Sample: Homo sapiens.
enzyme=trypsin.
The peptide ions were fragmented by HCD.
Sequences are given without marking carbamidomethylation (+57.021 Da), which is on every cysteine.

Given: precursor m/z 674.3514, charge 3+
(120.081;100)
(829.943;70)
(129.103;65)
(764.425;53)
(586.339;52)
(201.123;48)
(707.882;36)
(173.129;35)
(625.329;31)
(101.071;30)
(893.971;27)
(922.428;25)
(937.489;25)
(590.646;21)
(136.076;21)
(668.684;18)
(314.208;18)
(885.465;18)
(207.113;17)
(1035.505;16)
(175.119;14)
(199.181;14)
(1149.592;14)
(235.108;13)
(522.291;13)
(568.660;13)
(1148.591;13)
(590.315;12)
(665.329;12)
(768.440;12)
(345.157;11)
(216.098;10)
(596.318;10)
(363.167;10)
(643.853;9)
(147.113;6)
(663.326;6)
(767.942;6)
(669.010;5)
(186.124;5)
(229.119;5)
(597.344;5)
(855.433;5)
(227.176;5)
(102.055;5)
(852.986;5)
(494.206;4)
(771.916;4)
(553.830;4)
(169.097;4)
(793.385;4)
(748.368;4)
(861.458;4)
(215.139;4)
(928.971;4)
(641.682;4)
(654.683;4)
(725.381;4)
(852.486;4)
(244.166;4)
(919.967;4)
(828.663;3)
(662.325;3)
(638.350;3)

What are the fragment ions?
| m/z | ion |
|---|---|
| 101.071 | Imm-Q |
| 120.081 | Imm-F |
| 175.119 | y_1 |
| 207.113 | a_2 |
| 216.098 | int. SQ |
| 235.108 | b_2 |
| 345.157 | b_3-H2O |
| 363.167 | b_3 |
| 494.206 | b_4 |
| 522.291 | y_8 2+ |
| 586.339 | y_9 2+ |
| 596.318 | y_14 3+ |
| 625.329 | y_15 3+ |
| 643.853 | y_10 2+ |
| 707.882 | y_11 2+ |
| 764.425 | y_12 2+ |
| 829.943 | y_13 2+ |
| 885.465 | y_14-NH3 2+ |
| 893.971 | y_14 2+ |
| 928.971 | y_15-NH3 2+ |
| 937.489 | y_15 2+ |

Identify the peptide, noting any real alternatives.
FSQMLQDKPLRTSWQR
P(correct): 0.99